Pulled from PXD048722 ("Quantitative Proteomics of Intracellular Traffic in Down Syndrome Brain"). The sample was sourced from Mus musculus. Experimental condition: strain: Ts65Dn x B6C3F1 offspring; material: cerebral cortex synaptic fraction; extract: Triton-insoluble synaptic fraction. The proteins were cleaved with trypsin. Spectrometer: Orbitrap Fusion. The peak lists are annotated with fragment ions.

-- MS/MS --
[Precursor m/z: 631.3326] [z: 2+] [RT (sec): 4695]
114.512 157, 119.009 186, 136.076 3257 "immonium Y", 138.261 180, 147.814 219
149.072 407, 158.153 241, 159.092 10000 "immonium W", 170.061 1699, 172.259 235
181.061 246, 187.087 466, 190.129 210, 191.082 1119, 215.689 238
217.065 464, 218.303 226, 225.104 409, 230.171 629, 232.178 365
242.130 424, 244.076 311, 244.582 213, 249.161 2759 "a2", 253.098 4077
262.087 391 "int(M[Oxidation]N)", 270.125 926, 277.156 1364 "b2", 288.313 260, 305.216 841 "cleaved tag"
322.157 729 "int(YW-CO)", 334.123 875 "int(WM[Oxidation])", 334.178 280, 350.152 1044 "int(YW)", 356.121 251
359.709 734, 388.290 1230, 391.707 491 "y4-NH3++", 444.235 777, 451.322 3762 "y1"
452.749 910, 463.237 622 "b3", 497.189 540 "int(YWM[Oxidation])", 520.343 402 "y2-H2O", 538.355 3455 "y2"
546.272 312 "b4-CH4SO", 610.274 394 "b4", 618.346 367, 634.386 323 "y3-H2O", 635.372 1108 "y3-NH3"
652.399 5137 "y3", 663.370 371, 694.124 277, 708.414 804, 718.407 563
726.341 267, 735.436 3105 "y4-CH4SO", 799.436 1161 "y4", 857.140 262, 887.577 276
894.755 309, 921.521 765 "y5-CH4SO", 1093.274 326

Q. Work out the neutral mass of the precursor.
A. Result 1260.651 Da; calc: (m/z − 1.00728) × 2.

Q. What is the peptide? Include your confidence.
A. IYWM[Oxidation]NSK[TMTpro], firm, 99%